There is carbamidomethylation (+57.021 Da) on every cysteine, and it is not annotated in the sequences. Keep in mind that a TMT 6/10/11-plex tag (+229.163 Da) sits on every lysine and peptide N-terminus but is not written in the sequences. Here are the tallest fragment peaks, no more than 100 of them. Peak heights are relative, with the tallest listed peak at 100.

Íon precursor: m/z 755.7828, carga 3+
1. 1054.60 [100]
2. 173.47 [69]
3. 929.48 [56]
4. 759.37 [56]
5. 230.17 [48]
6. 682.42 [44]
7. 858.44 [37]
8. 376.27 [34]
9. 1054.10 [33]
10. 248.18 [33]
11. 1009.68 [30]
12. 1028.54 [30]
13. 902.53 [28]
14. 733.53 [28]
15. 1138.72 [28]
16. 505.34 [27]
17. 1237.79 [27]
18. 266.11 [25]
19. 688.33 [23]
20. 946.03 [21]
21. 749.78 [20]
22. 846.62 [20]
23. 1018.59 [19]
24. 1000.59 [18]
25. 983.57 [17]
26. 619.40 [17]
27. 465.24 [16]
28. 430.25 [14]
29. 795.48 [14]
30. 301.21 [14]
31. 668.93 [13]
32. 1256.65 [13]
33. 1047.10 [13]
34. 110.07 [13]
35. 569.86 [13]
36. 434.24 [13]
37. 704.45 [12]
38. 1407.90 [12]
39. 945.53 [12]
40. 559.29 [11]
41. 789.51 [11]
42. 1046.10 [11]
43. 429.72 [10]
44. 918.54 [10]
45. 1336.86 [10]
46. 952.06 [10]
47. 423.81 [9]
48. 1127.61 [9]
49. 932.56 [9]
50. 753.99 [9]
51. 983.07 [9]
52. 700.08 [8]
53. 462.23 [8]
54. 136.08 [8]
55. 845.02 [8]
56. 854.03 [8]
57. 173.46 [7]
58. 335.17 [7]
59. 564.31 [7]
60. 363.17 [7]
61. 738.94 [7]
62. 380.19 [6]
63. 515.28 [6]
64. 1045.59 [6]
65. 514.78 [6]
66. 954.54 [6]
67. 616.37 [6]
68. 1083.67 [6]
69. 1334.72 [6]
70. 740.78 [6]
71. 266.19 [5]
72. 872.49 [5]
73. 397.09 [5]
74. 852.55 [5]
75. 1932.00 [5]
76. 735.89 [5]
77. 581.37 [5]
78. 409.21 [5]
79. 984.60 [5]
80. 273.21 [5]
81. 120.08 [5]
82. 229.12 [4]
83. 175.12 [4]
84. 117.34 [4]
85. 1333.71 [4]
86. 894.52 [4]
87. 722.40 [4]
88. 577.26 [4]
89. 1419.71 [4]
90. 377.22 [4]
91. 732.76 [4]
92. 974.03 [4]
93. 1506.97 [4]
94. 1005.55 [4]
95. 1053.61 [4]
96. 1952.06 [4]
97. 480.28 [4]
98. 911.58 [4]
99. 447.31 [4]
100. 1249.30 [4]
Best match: AEEEAVAVVEYIKK
Conf.: almost certain
Close rivals: n/a
Molecular formula: C95[13C]12H176N19[15N]3O30; Precursor error: +1.3 ppm; Cleavages seen: 13 of 13; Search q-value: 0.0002; Protein match: Dihydrolipoamide dehydrogenase (CTHT_0048590, G0SB20); Location: 362-375; Taxon: Chaetomium thermophilum; Precursor neutral mass: 2264.327 Da; Order not fixed by the main ion series: none
Explained peaks:
ion	m/z
imm. Y	136.08
int. VE	229.12
whole tag	230.17
a(1)	273.21
b(1)	301.21
y(1)	376.27
y(3) 2+	423.81
b(2)	430.25
y(4) 2+	505.34
b(3)	559.29
y(5) 2+	569.86
y(6) 2+	619.40
y(7) 2+	668.93
b(4)	688.33
y(8) 2+	704.45
y(2)	733.53
precursor-H2O 3+	749.78
y(9) 2+	753.99
b(5)	759.37
y(10) 2+	789.51
y(11)-H2O 2+	845.02
y(3)	846.62
y(11) 2+	854.03
b(6)	858.44
y(12) 2+	918.54
b(7)	929.48
b(13) 2+	945.53
b(13) 2+ 13C	946.03
y(13) 2+	983.07
y(13) 2+ 13C	983.57
y(4)	1009.68
b(8)	1028.54
b(9)	1127.61
y(5)	1138.72
y(6)	1237.79
b(10)	1256.65
y(7)	1336.86
y(8)	1407.90
b(11)	1419.71
y(9)	1506.97

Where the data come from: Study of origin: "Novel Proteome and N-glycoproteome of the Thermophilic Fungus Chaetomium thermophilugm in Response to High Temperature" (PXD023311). The sample comes from Thermochaetoides thermophila. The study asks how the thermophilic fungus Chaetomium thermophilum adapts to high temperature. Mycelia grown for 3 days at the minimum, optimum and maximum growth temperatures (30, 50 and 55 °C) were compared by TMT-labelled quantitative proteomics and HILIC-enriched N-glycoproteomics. Sample details: strain: CGMCC 3.17990; material: mycelium; medium: CCM medium; time: 3 days growth; temperature: 30, 50 and 55 °C mixed in one TMT set; fraction: 15. Digestion of the proteins employed trypsin. For these measurements the instrument was Q Exactive Plus and fragmentation was done by HCD.